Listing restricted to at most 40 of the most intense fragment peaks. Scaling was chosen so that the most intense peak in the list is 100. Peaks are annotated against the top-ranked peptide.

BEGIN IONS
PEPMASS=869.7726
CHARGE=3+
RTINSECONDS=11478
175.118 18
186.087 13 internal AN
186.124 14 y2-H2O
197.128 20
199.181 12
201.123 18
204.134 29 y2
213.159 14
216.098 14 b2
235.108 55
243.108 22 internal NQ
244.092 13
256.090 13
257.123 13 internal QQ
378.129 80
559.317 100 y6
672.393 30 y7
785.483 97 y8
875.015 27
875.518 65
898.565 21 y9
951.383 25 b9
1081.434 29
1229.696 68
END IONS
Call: QSMSTDVSDFVAANQQILIANGLGK (prob. 90%)
Elemental formula: C111H183N31O39S
Precursor error: -1.9 ppm
Matched intensity: 47%
Bonds covered: 7 of 24
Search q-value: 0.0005
Observed mass: 2606.296 Da
Stretches of unproven order: Q1-S2, M3-D9, F10-Q16, A20-L23, G24-K25

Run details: The origin of the sample is Pseudomonas aeruginosa PAO1. Conditions of this sample: material: cells; medium: M9 minimal medium; time: 16 h (mid-log phase). The proteins had been digested by trypsin. Mass spectrometer used: Q Exactive.